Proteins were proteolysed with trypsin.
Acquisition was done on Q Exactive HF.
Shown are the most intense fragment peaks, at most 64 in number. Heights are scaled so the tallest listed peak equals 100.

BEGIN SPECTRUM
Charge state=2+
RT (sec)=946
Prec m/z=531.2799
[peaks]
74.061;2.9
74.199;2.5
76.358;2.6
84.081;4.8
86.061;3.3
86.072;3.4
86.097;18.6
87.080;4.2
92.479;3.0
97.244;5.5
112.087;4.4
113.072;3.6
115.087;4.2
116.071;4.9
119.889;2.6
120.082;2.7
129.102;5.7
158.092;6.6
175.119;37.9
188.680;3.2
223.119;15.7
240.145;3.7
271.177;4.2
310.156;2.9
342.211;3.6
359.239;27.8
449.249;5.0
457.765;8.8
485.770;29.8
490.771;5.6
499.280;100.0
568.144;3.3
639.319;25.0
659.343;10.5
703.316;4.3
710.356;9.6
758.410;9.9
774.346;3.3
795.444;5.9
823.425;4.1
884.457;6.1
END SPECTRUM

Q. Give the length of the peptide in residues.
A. 9 residues.

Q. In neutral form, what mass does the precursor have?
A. 1060.545 Da [(m/z − 1.00728) × 2].

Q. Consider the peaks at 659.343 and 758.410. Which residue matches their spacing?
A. Gap of 99.067 observed, consistent with residue mass 99.068 for valine (V).

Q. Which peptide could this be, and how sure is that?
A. M(+15.99)RVNADALR - 0.99

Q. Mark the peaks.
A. 175.119: y1 | 359.239: y3 | 659.343: y6 | 758.410: y7 | 457.765: y8 2+ | 703.316: b6 | 774.346: b7 | 158.092: y1-NH3 | 271.177: y2-NH3 | 342.211: y3-NH3 | 449.249: y8-NH3 2+ | 240.145: b2-CH4SO | 639.319: b6-CH4SO | 710.356: b7-CH4SO | 499.280: p-CH4SO 2+ | 86.097: imm(L/I) | 112.087: imm(R-NH3)

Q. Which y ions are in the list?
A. y1, y3, y6, y7 and y8.

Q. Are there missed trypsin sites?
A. No cut occurred after R2, so the count is 1.